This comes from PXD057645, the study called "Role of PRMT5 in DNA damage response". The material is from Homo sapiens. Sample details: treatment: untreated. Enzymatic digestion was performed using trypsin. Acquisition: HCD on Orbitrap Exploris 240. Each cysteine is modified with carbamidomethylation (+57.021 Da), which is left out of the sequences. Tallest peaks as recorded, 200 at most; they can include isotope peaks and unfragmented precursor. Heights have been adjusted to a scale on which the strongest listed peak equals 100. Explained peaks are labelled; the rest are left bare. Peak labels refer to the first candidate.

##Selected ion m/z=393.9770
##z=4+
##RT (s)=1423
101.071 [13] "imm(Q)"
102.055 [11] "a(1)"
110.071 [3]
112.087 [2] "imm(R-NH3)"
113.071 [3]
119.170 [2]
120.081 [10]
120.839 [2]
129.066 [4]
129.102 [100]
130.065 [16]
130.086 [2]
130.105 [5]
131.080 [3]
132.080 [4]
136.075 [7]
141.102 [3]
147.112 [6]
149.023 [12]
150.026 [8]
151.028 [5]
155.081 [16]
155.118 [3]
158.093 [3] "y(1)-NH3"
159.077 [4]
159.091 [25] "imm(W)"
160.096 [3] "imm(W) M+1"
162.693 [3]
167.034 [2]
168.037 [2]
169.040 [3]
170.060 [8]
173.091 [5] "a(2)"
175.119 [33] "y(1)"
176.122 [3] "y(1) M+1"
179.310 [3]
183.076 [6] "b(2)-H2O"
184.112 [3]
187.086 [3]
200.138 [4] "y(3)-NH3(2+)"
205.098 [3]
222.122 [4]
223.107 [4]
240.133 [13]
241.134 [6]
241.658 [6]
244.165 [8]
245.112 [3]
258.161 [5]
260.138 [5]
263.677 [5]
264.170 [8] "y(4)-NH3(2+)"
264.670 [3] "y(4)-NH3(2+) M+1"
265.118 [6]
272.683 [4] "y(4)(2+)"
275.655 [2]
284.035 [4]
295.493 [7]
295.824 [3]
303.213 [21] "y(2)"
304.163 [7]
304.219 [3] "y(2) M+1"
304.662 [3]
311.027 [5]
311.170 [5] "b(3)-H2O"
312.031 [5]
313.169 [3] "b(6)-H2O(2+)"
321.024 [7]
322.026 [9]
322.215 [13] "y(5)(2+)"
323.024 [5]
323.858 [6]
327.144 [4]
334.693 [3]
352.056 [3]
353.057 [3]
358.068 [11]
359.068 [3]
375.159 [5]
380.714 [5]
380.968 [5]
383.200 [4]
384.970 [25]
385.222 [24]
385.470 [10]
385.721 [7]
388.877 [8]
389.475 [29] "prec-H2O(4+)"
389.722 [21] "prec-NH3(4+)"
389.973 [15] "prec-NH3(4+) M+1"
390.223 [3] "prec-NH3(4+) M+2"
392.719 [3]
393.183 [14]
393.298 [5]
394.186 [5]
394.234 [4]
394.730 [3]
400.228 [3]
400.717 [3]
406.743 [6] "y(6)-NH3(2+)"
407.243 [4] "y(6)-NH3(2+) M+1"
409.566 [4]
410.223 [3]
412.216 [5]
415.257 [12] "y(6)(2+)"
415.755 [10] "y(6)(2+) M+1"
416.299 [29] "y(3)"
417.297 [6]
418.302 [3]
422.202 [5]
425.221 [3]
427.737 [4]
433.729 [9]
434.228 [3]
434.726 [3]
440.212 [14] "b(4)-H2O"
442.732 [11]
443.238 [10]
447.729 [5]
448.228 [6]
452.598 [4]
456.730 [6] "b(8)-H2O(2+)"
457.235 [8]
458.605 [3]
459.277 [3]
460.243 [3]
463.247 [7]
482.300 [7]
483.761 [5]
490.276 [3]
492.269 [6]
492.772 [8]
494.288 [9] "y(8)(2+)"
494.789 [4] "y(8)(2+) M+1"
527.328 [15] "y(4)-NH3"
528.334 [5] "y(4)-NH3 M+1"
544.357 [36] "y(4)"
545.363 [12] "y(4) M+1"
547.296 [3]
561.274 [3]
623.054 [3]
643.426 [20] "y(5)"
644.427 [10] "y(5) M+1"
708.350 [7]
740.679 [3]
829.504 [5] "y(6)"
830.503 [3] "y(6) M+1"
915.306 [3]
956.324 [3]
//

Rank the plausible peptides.
- EAKEKGTWVQLKR, probability 0.99